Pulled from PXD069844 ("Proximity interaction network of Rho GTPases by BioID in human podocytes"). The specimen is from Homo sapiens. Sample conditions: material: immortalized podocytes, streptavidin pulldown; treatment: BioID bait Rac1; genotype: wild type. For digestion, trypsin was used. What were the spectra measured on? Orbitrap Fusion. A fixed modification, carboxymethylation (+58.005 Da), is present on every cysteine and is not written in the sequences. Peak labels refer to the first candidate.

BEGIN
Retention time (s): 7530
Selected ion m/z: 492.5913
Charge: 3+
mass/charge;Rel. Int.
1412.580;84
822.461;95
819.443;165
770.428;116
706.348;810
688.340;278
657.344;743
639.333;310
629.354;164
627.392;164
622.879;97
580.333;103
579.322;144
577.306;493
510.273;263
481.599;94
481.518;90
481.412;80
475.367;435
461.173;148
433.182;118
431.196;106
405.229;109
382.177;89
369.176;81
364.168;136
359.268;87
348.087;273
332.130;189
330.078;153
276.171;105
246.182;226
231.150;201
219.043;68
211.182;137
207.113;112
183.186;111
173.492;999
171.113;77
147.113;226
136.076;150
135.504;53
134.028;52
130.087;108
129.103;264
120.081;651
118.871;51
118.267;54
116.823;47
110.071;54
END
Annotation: 120.081 [Imm-F], 129.103 [y1-H2O], 130.087 [y1-NH3], 147.113 [y1], 219.043 [GC internal], 246.182 [y2], 276.171 [b2], 330.078 [EGC-H2O internal], 332.130 [GCL internal], 348.087 [EGC internal], 359.268 [y3], 364.168 [FFS-H2O internal], 382.177 [FFS internal], 405.229 [b3-H2O], 431.196 [GCLV internal], 461.173 [IEGC internal], 510.273 [b4], 577.306 [y5], 639.333 [b5-H2O], 657.344 [b5], 688.340 [y6-H2O], 706.348 [y6], 770.428 [b6]
Proposed sequence: KFFSFIEGCLVK
Reliability: very strong
Modifications: only the fixed ones; Elemental formula: C71H106N14O18S; Calculated monoisotopic mass: 1474.7530 Da; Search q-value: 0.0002; From protein: Mitogen-activated protein kinase kinase kinase kinase 4 (MAP4K4, O95819); Observed mass: 1474.752 Da; Residues whose order the peaks leave open: K1-F2, F3-S4, G8-C9